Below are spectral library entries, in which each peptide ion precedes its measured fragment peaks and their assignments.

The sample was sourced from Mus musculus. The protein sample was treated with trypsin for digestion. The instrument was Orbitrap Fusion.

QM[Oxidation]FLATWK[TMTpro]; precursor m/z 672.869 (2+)
- 259.0755 <100> <b2-NH3+>
- 451.3215 <86> <y1+>
- 406.1442 <76> <b3-NH3+>
- 195.0768 <62>
- 120.0810 <54> <imm. F>
- 637.4011 <44> <y2+>
- 276.1021 <41> <b2+>
- 738.4495 <37> <y3+>
- 809.4863 <34> <y4+>
- 378.1492 <32>
- 359.1728 <25> <b3-CH4SO+>
- 167.0818 <24>
- 258.0913 <22> <b2-H2O+>
- 184.1082 <20>
- 405.1610 <20> <b3-H2O+>
- 166.0977 <18>
- 305.2154 <17> <tag ion>
- 341.1618 <16>
- 178.0502 <14>
- 233.1655 <13> <internal-FL-CO>
- 423.1697 <13> <b3+>
- 230.1707 <13>
- 342.1461 <12>
- 212.1035 <11> <b2-CH4SO+>
- 388.2892 <10>
- 194.0928 <9>
- 377.1650 <8>
- 295.1127 <8> <internal-M[Oxidation]F>
- 408.1973 <8> <internal-M[Oxidation]FL>
- 490.2508 <7>
- 454.2463 <7>
- 426.2518 <7>
- 791.4703 <7> <y4-H2O+>
- 829.7243 <7>
- 922.5659 <7> <y5+>
- 233.1813 <7>
- 261.1605 <7> <internal-FL>
- 1069.6372 <7> <y6+>
- 643.2974 <6>
- 231.0803 <6>
Estimated probability: 99%